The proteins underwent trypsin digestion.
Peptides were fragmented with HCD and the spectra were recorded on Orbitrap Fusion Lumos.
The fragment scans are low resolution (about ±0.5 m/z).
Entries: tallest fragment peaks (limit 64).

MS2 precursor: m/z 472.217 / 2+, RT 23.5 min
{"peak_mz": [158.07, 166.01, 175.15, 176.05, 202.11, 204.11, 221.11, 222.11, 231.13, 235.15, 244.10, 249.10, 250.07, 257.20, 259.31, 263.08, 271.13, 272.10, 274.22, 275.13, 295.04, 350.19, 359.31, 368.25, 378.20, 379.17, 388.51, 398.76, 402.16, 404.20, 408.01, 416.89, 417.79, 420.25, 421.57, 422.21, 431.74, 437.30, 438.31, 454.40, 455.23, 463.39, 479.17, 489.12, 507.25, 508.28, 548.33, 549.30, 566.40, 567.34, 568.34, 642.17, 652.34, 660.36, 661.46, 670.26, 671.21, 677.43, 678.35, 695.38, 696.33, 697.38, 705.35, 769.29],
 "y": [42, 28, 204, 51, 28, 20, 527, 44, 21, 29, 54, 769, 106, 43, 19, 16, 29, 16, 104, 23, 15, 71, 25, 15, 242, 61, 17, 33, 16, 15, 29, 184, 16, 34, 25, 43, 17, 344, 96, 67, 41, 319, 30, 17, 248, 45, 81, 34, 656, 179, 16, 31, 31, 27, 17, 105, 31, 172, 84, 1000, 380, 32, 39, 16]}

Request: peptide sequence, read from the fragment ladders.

For the precursor at m/z 472.217 in charge state 2+, the neutral mass is 942.419 Da.

We read the y series from the C-terminus, starting from water plus a proton (19.018):
y1 175.15: +156.13 = R
y2 274.22: +99.07 = V
y3 437.30: +163.08 = Y
y4 566.40: +129.10 = E
y5 695.38: +128.98 = E
Going from the last y ion to the whole peptide (MH+): 248.05 = perhaps F + T, or M(+15.99) + T (order unknown)

Stepping through the b ions from the N-terminus, beginning from a proton (1.007):
b2 249.10: +248.09 = perhaps F + T, or M(+15.99) + T (order unknown)
b3 378.20: +129.10 = E
b4 507.25: +129.05 = E
b5 670.26: +163.01 = Y
Between the last b ion and the whole peptide (MH+ - H2O): 255.16 = perhaps R + V (order unknown)

So far the sequence reads [248.09]EEYVR, with masses in place of the unread parts.

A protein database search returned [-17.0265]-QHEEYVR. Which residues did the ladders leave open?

[-17.0265]-QH weighs 248.091, for the gap of 248.09.
The peptide's calculated mass is 942.420 Da.

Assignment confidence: 99%
Annotation:
y5	695.38
b2	249.10
y4	566.40
a2	221.11
y5+i	696.33
y3	437.30
parent-H2O^2	463.39
b4	507.25
b3	378.20
y1	175.15
y6^2	416.89
y4+i	567.34
y5-H2O	677.43
b5	670.26
y2	274.22
y3+i	438.31
y4-H2O	548.33
a3	350.19
b3+i	379.17
b4+i	508.28
y2-NH3	257.20
y1-NH3	158.07
y3-NH3	420.25
b5+i	671.21
b5-H2O	652.34
b2-H2O	231.13